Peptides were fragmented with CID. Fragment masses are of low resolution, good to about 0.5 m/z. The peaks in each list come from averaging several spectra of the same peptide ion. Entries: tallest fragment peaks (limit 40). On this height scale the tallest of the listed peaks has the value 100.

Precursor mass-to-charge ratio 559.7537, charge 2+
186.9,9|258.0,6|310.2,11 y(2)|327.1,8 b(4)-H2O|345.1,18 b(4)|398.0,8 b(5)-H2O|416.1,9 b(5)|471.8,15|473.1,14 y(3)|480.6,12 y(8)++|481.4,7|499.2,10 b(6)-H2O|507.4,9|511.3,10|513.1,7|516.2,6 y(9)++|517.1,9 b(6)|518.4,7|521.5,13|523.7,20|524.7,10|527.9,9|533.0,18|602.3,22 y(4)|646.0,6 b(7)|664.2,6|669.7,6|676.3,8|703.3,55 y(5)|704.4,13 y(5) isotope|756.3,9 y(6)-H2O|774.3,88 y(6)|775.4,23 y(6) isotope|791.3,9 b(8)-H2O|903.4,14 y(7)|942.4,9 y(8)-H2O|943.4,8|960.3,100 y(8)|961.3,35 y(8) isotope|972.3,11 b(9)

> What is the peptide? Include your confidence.
SAGEATEYYK
Certainty: very high, 99%

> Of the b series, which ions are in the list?
b4, b5, b6, b7 and b9.

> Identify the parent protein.
Probable prefoldin subunit 5 (bob1, O94307), residues 100 to 109.

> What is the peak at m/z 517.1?
Assignment for m/z 517.1: b(6), i.e. the first 6 residues (SAGEAT), charge 1+.